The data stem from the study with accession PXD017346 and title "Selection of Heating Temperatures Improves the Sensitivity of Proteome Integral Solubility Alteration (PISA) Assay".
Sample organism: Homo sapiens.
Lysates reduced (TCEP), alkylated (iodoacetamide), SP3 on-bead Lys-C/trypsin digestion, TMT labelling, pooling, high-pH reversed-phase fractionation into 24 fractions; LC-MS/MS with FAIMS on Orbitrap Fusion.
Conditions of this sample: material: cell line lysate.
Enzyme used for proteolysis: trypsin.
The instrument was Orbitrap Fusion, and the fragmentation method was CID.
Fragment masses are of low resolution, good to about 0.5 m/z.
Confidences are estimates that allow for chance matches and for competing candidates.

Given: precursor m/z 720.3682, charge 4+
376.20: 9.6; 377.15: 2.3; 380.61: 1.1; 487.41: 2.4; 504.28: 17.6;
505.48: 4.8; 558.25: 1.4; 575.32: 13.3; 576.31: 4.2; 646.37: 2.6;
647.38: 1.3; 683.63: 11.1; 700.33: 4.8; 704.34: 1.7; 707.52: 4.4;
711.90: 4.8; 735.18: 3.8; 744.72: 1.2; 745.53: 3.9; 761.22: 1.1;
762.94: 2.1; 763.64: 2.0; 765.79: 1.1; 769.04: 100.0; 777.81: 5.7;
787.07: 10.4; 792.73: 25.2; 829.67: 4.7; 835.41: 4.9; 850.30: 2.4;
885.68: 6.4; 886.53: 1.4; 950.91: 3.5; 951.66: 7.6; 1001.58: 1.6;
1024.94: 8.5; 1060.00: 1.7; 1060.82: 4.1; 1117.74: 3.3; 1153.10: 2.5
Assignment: [TMT6plex]-ILQEYVEHQVDDAMM[Oxidation]ANAAQK[TMT6plex]
Match confidence: 80%
Competing matches: [TMT6plex]-ILQEYVEHQVDDAM[Oxidation]MANAAQK[TMT6plex], probability 20%
These differ only in where the modification sits.
Protein: Asparagine synthetase [glutamine-hydrolyzing] (ASNS, P08243); Residues: 484-504; Measured neutral mass: 2877.444 Da
What each peak is under the best match:
ion	m/z
y1	376.20
y1 isotope	377.15
y2-NH3	487.41
y2	504.28
y2 isotope	505.48
y3	575.32
y3 isotope	576.31
y4	646.37
y4 isotope	647.38
b10 2+	735.18
b18 3+	769.04
b11 2+	792.73
b13 2+	885.68
b14 2+	950.91
b15 2+	1024.94